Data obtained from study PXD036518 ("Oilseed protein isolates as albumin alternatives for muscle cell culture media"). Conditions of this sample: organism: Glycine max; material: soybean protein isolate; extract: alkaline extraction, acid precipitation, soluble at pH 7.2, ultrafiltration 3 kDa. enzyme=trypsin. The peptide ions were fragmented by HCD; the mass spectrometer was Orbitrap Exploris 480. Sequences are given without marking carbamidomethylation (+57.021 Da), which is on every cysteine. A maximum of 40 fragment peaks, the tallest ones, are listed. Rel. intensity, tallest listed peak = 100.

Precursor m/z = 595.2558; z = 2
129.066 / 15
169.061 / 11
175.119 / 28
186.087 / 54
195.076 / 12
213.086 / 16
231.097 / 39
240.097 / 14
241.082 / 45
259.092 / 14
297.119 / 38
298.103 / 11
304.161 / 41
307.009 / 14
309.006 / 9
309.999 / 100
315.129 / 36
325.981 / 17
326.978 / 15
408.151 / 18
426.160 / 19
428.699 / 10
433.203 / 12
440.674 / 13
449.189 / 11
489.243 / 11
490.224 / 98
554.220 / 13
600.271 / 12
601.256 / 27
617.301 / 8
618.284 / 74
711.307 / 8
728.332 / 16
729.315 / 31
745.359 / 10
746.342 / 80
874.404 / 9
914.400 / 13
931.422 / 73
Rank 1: EEGQQQGEER
Probability: 99%
Calculated mass: 1188.5007 Da
Error: -3.1 ppm
Cleavages seen: 8 of 9
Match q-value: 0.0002
Neutral mass: 1188.497 Da
Fragment ions:
- 175.119: y1
- 186.087: internal-GQ
- 231.097: a2
- 241.082: b2-H2O
- 259.092: b2
- 297.119: internal-EGQ-H2O
- 298.103: b3-H2O
- 304.161: y2
- 315.129: internal-EGQ
- 426.160: b4-H2O
- 428.699: y7-H2O²⁺
- 433.203: y3
- 490.224: y4
- 554.220: b5-H2O
- 600.271: y5-H2O
- 601.256: y5-NH3
- 618.284: y5
- 728.332: y6-H2O
- 729.315: y6-NH3
- 746.342: y6
- 874.404: y7
- 914.400: y8-NH3
- 931.422: y8